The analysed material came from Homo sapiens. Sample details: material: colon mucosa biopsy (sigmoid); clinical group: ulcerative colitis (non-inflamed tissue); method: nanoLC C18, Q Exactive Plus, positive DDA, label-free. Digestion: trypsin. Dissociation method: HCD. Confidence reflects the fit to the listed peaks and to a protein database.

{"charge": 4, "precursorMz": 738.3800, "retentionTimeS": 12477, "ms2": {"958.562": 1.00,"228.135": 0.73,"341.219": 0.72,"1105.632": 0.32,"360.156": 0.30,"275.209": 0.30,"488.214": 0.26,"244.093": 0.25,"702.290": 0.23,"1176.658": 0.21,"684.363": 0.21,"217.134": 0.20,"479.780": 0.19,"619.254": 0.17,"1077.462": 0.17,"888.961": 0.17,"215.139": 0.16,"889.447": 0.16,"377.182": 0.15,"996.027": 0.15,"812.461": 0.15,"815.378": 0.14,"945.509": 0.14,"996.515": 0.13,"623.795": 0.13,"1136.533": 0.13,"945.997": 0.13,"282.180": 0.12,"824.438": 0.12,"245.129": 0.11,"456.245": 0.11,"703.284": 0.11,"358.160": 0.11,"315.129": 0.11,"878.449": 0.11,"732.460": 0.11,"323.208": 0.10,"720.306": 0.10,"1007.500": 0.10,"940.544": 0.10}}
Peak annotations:
  275.209 y2
  732.460 y6
  958.562 y8
  479.780 y8²⁺
  1105.632 y9
  1176.658 y10
  824.438 y14²⁺
  888.961 y15²⁺
  945.509 y16²⁺
  996.027 y17²⁺
  228.135 b2
  341.219 b3
  940.544 y8-H2O
  323.208 b3-H2O
  215.139 internal TI
  217.134 internal PF-CO
  244.093 internal DQ
  245.129 internal PF
  315.129 internal NEA
  358.160 internal IED
  360.156 internal PFD
  456.245 internal PETK
  488.214 internal PFDQ
  619.254 internal PFDQM
  684.363 internal PETKLD
  720.306 internal PFDQMT
Candidate sequences: {"NLIPFDQMTIEDLNEAFPETKLDKK as its M+1 isotope": 0.90}
Share of listed intensity explained: 77%
Taxon: Homo sapiens